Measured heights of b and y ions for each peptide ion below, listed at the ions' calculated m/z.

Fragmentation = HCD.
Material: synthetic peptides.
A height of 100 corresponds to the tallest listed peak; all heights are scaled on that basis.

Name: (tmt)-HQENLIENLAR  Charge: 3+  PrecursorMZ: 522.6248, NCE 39
369.69|100 b4++
602.33|78 y5
367.23|58 b1
715.41|44 y6
312.67|39 b3++
738.37|36 b4
473.28|30 y4
248.15|26 b2++
175.12|25 y1
426.23|17 b5++
495.29|17 b2
624.33|14 b3
828.49|9 y7
246.16|8 y2
851.46|8 b5
942.54|7 y8
184.12|5 b1++
604.32|2 b8++
1071.58|1 y9

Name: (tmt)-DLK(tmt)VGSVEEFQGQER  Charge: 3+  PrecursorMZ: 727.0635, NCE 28
708.41|100 b9++
175.12|68 y1
643.89|62 b8++
529.83|45 b6++
579.37|43 b7++
457.81|40 b4++
781.95|38 b10++
345.20|35 b1
408.27|33 b3++
1003.04|31 b14++
845.97|30 b11++
764.37|27 y6
918.00|27 y14++
486.32|25 b5++
489.24|19 y4
893.41|15 y7
1022.45|15 y8
861.45|12 y13++
938.51|12 b13++
1265.58|12 y11
874.49|11 b12++
617.30|9 y5
1121.52|6 y9
1208.55|6 y10
1364.64|6 y12
304.16|4 y2
432.22|3 y3

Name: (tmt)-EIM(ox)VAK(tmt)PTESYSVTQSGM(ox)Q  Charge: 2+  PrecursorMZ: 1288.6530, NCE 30
1146.70|100 b6
1113.59|82 b16++
1215.62|76 b18++
1070.07|71 b15++
1006.04|56 b14++
1142.10|51 b17++
955.52|46 b13++
667.27|44 y6
438.17|35 y4
1430.61|33 y13
359.21|30 b1
905.99|30 b12++
294.11|29 y2
789.44|25 b5
862.47|22 b11++
566.22|21 y5
619.33|21 b3
718.40|20 b4
472.30|18 b2
1473.84|13 b9
1723.93|13 b11
737.42|10 b9++
351.13|8 y3

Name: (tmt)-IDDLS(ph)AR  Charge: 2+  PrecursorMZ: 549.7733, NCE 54
175.12|100 y1
573.31|57 b3
458.28|40 b2
343.25|19 b1
246.16|16 y2
686.39|2 b4

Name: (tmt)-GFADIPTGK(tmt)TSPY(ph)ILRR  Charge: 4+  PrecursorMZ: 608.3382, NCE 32
620.32|100 b4
849.47|63 y12++
566.65|60 y12+++
604.34|38 y13+++
733.41|32 b5
800.94|22 y11++
750.42|11 y10++
897.47|10 y6
449.24|9 y6++
505.30|7 b3
175.12|6 y1
752.74|6 b16+++
434.26|4 b2
492.75|3 y7++
500.61|3 y10+++
673.40|3 b9++
767.44|3 b11++
723.92|2 b10++
984.50|2 y7
222.66|1 y3++
444.30|1 y3
543.28|1 y8++
721.91|1 y9++

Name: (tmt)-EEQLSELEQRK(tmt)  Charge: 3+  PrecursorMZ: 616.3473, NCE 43
616.31|100 b3
376.28|79 y1
488.26|66 b2
330.72|58 y3++
359.21|54 b1
729.40|34 b4
945.47|31 b6
451.78|26 y5++
816.43|23 b5
1118.64|11 y7
660.44|9 y3
744.91|8 y10++
1058.56|7 b7
736.38|6 b10++
266.69|5 y2++
559.82|5 y7++
680.39|5 y9++
789.48|5 y4
902.56|5 y5
1187.60|5 b8
1231.72|5 y8
1031.60|4 y6
395.24|3 y4++
532.38|3 y2
1315.66|3 b9

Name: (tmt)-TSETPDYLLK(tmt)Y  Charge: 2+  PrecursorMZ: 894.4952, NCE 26
803.96|100 b10++
860.42|58 b6
648.34|50 b4
928.57|46 y5
547.29|41 b3
1140.65|38 y7
539.34|29 y2
331.22|21 b1
1241.70|19 y8
652.42|17 y3
1136.57|12 b8
1249.65|12 b9
1457.77|12 y10
418.25|9 b2
765.51|9 y4
1023.48|8 b7
1370.74|4 y9
1043.60|2 y6
621.35|1 y8++

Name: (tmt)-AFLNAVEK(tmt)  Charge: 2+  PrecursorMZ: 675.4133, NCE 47
301.21|100 b1
448.28|69 b2
675.40|62 b4
376.28|61 y1
561.36|32 b3
505.32|23 y2
746.44|19 b5
604.39|10 y3
789.47|7 y5
845.51|5 b6

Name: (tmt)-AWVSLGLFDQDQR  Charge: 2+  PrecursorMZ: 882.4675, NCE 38
303.18|100 y2
301.21|49 b1
487.29|41 b2
546.26|35 y4
586.36|27 b3
673.39|24 b4
843.49|23 b6
1178.58|19 y10
175.12|14 y1
978.46|11 y8
786.47|10 b5
956.58|8 b7
1463.73|8 y12
1277.65|6 y11
1218.67|5 b9
1461.76|5 b11
418.20|4 y3

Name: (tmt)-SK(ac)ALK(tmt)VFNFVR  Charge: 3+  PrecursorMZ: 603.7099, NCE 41
175.12|100 y1
694.94|99 b8++
514.85|78 b5++
564.38|43 b6++
558.34|34 b3
637.92|33 b7++
487.31|27 b2
781.44|23 y6
768.47|22 b9++
682.37|21 y5
671.43|17 b4
818.01|17 b10++
317.20|16 b1
746.96|16 y10++
661.91|14 y9++
535.30|9 y4
274.19|8 y2
626.39|8 y8++
421.26|7 y3
569.85|6 y7++
1322.81|6 y9
1138.69|5 y7
1251.78|4 y8
244.16|3 b2++
279.68|3 b3++

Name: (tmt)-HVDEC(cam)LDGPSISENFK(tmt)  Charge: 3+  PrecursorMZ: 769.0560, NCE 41
581.32|100 b3
367.23|95 b1
376.28|84 y1
710.37|65 b4
853.46|59 y5
523.34|49 y2
466.30|47 b2
291.17|44 b3++
637.39|44 y3
870.40|44 b5
435.70|35 b5++
1098.51|31 b7
355.69|30 b4++
766.43|22 y4
1155.53|14 b8
983.48|11 b6
549.76|9 b7++
966.55|8 y6
1053.58|6 y7
1150.63|4 y8
233.65|2 b2++
578.27|2 b8++
1207.65|2 y9
184.12|1 b1++
492.24|1 b6++
1339.61|1 b10

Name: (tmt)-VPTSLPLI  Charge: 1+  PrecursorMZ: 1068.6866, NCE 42
329.24|100 b1
614.37|21 b4
527.34|16 b3
342.24|9 y3
245.19|7 y2
426.29|4 b2
727.46|3 b5
542.35|2 y5